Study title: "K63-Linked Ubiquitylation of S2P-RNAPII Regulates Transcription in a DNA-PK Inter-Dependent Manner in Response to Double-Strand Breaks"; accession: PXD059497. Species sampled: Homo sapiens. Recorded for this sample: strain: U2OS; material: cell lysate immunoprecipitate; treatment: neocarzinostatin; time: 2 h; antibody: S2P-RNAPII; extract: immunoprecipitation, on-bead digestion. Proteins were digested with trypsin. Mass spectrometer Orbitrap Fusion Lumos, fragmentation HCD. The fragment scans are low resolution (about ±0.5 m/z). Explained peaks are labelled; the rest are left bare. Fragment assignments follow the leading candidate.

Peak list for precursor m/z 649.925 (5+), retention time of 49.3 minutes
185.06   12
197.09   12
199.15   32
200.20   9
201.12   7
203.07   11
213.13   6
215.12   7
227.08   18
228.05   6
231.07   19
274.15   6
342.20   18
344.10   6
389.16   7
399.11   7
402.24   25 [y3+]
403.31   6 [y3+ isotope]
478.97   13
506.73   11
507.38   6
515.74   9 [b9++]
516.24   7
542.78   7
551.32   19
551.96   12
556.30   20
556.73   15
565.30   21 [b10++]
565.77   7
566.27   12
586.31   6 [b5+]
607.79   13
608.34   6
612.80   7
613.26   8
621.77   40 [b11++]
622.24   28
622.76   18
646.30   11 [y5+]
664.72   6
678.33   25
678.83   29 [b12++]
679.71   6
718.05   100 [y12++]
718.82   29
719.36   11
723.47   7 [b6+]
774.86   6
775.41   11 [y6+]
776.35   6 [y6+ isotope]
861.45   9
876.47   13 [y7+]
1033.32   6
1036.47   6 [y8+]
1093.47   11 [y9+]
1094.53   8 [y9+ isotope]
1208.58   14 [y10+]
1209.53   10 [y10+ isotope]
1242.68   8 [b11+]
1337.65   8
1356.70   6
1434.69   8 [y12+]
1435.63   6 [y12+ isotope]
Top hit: KEQSLHYGSVLLITELPEDGC(cam)TEEDVRK, 0.99
Chemical formula: C139H225N37O50S
Theoretical neutral mass: 3244.5922 Da
Cleavages seen: 14 of 27
Organism: Homo sapiens
Order taken from the database: K1-L5, Y7-S9, I13-L16, P17-E18, E24-D25, V26-K28